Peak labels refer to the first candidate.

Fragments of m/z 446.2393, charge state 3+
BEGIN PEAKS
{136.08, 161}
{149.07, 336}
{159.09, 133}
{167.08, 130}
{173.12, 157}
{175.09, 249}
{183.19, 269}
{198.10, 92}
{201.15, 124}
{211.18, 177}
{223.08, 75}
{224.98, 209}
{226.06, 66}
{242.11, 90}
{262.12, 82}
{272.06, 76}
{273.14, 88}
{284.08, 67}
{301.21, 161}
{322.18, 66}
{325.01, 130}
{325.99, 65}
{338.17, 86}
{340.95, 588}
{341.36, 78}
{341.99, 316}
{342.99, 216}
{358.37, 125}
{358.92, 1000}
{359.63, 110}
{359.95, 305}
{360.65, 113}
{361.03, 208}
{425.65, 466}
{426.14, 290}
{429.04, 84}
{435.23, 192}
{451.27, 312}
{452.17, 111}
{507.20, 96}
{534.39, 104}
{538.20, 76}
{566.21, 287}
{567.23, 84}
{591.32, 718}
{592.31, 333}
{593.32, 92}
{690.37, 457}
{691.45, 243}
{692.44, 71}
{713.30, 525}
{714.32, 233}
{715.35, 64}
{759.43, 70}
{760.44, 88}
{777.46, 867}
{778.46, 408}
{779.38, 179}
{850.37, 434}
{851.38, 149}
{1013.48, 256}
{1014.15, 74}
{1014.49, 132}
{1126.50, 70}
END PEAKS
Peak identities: 175.09 y_1 +R, 338.17 y_2 +Y, 451.27 y_3 +L, 566.21 y_4 +D, 713.30 y_5 +F, 850.37 y_6 +H, 425.65 y_6^2+, 1013.48 y_7 +Y, 507.20 y_7^2+, 1126.50 y_8 +L, 211.18 b_2 +IP, 183.19 a_2, 136.08 Y immonium, 452.17 y_3 isotope, 567.23 y_4 isotope, 714.32 y_5 isotope, 851.38 y_6 isotope
Best candidate: IPLYHFDLYR (confident)
Precursor error: -1.1 ppm
Intensity explained: 29%
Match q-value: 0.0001
From protein: tRNA threonylcarbamoyladenosine biosynthesis protein TsaE (Tery_2157, Q113D3)
Residues: 76-85
Precursor neutral mass: 1335.696 Da

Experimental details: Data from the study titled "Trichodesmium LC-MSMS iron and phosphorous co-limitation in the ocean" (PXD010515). Source organism: Trichodesmium erythraeum IMS101. Sample details: strain: IMS101. Proteolysis: trypsin. Measured on Orbitrap Fusion. MS2 resolution: low (0.5 m/z tolerance).